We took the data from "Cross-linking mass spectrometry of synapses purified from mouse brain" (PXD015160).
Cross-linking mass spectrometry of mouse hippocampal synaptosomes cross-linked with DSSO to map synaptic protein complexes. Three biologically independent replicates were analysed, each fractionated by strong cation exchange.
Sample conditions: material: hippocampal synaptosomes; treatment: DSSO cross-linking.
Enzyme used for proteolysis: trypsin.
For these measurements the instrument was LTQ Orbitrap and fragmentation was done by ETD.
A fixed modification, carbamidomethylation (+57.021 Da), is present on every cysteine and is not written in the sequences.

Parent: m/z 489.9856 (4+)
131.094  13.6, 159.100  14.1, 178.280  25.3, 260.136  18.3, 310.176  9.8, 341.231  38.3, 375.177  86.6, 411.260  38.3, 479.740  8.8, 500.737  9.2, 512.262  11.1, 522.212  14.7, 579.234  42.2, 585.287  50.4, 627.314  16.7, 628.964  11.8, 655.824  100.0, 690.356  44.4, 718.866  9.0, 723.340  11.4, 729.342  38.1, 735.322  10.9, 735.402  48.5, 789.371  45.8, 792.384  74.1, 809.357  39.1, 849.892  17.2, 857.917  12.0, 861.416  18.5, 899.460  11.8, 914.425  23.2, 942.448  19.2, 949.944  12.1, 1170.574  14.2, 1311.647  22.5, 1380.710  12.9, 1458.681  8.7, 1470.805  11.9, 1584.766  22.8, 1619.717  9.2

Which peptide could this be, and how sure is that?
1. GYHM(+15.99)GLPNPRPGM(+15.99)CLPK [0.99]

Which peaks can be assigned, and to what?
131.094 [z1], 341.231 [z3], 375.177 [c3], 479.740 [z8++], 500.737 [c9++], 522.212 [c4], 579.234 [c5], 585.287 [z10++], 627.314 [c11++], 655.824 [c12++], 690.356 [z12++], 718.866 [z13++], 729.342 [c13++], 789.371 [c7], 792.384 [z14++], 809.357 [c14++], 914.425 [c16++], 942.448 [z16++], 1170.574 [z10+H], 1380.710 [z12+H], 1584.766 [z14+H]

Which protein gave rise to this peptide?
Semaphorin-7A (Sema7a, Q9QUR8), residues 351 to 367.

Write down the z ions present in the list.
z1, z3, z8, z10, z12, z13, z14 and z16.